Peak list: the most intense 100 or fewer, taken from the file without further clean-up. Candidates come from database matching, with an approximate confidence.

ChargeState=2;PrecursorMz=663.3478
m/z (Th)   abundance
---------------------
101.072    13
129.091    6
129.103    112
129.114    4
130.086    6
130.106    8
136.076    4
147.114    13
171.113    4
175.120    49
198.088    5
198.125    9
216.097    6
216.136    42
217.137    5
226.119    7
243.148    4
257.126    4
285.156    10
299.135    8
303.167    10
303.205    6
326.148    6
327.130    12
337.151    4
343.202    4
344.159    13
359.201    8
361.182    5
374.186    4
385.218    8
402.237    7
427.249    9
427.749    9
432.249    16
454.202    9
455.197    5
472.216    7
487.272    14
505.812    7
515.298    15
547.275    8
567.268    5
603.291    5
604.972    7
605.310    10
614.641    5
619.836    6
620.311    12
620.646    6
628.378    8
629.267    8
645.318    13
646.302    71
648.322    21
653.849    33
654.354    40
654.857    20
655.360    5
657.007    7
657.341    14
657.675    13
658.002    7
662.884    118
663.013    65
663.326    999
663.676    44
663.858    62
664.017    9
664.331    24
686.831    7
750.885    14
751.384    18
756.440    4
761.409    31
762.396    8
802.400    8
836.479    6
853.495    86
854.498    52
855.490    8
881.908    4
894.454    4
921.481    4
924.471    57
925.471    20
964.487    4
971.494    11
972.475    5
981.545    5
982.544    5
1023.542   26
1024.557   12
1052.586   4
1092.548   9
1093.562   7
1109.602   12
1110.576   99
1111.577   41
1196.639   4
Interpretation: SKSVYLTDEGVK, highly likely
Modified residues: none | Molecular formula: C58H96N14O21 | Theoretical neutral mass: 1324.6874 Da | Error: -4.8 ppm | Explained intensity: 23% | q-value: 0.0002 | Protein match: Winged helix-turn-helix DNA-binding domain protein (DEACI_0401, A0A8S0W1V4) | Neutral mass: 1324.681 Da | Residues the ladder does not order: G10-V11
Fragment matches: 129.103 y1-18, 130.086 y1-17, 130.106 y1-18 13C, 136.076 imm Y, 147.114 y1, 198.125 b2-18, 216.136 b2, 217.137 b2 13C, 285.156 b3-18, 303.167 b3, 303.205 y3, 402.237 b4, 432.249 y4, 547.275 y5, 619.836 y11^2+, 648.322 y6, 654.354 precursor-18^2+, 654.857 precursor-18^2+ 13C, 655.360 precursor-18^2+ 13C2, 761.409 y7, 894.454 b8, 924.471 y8, 925.471 y8 13C, 1023.542 y9, 1110.576 y10, 1111.577 y10 13C
Another precursor seems to contribute: QSGAQPQLGVSPR, charge 2, m/z 662.86; its peaks: 175.120 y1, 344.159 b4, 472.216 b5, 515.298 y5, 628.378 y6, 756.440 y7, 853.495 y8, 1052.586 y10, 1196.639 y12

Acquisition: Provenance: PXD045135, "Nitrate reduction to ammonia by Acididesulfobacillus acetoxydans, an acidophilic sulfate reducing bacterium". The specimen is from Acididesulfobacillus acetoxydans. Sample conditions: strain: DSM 29876; material: cells; medium: anoxic basal medium with glycerol and yeast extract; time: mid-exponential phase; treatment: nitrate as electron acceptor (20 mM nitrate). Digestion protease: trypsin. Precursors were fragmented using HCD; instrument: Orbitrap Exploris 480.